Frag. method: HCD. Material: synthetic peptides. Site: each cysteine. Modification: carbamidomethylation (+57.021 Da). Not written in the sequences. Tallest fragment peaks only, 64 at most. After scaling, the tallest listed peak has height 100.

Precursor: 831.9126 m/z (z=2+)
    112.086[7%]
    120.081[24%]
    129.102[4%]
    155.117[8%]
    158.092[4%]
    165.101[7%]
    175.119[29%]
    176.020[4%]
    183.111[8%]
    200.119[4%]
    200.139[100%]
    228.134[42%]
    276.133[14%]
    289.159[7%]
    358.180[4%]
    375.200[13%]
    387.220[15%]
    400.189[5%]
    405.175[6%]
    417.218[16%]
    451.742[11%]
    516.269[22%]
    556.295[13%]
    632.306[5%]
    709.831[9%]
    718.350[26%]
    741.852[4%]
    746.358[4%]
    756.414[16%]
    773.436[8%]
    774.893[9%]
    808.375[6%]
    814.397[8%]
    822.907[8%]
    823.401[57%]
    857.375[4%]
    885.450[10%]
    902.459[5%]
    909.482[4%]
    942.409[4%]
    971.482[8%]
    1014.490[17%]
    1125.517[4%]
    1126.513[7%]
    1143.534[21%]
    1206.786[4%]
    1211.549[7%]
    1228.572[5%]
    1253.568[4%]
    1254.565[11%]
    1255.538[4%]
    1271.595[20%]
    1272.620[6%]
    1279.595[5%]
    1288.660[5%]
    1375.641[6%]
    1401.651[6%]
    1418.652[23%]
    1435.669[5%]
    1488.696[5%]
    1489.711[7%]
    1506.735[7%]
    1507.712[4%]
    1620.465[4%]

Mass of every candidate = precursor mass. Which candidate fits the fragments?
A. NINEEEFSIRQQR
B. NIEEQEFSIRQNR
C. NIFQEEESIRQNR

Candidate C, NIFQEEESIRQNR.

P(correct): 0.99
Interpreted peaks: 112.086 Imm-R-NH3, 120.081 Imm-F, 158.092 y1-NH3+, 175.119 y1+, 200.139 a2+, 228.134 b2+, 276.133 int(FQ), 289.159 y2+, 358.180 b3-NH3+, 375.200 b3+, 387.220 y6++, 400.189 y3-NH3+, 405.175 int(FQE), 417.218 y3+, 451.742 y7++, 516.269 y8++, 556.295 y4-NH3+, 632.306 b5+, 709.831 y11-NH3++, 718.350 y11++, 756.414 y6-NH3+, 773.436 y6+, 774.893 y12++, 822.907 p-H2O++, 823.401 p-NH3++, 885.450 y7-NH3+, 1014.490 y8-NH3+, 1143.534 y9-NH3+, 1228.572 b10-H2O+, 1271.595 y10-NH3+, 1418.652 y11-NH3+, 1435.669 y11+, 1488.696 b12+, 1489.711 b12+ isotope